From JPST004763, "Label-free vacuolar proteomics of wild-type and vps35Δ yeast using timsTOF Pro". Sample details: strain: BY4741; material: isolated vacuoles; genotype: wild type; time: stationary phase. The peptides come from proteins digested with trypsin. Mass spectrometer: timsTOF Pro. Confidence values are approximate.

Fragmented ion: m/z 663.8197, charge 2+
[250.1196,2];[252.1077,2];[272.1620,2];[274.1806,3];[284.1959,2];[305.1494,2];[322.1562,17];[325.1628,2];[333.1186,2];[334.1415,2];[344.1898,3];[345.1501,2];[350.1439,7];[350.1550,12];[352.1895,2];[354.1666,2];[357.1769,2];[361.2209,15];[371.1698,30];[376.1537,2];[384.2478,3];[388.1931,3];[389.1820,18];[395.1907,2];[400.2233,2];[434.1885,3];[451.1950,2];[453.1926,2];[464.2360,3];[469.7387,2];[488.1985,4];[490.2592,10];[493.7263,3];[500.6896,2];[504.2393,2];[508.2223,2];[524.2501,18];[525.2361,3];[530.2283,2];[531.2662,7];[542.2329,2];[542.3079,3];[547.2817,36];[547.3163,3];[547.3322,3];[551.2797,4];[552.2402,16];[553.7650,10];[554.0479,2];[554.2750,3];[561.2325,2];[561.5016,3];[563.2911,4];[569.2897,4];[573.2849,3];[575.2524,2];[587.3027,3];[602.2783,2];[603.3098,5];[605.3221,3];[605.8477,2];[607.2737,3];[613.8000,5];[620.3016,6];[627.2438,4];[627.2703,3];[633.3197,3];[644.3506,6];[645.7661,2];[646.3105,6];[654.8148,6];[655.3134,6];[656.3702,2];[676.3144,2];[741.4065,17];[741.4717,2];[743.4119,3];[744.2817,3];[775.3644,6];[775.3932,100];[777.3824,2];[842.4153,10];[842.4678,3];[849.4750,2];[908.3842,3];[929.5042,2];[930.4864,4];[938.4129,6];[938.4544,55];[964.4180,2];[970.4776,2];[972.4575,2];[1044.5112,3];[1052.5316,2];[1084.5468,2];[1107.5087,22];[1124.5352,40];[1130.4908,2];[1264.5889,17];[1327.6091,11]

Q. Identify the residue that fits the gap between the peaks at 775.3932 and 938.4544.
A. The two peaks differ by 163.0612; this matches tyrosine (Y), residue mass 163.0633.

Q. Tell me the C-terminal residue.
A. That is arginine (R).

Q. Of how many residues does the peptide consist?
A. Length: 11 residues.

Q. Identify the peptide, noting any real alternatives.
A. TTWYLDGESVR [confident]

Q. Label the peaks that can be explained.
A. y7 (775.3932), y8 (938.4544), y9 (1124.5352), y5 (547.2817), b3-H2O (371.1698), y9-NH3 (1107.5087), b3 (389.1820), a4 (524.2501), b4 (552.2402), y3 (361.2209), y4 (490.2592), y9-H2O^2 (553.7650), precursor-NH3^2 (655.3134), precursor-H2O^2 (654.8148), y7^2 (388.1931), y3-NH3 (344.1898), y8^2 (469.7387), int. TWY (451.1950)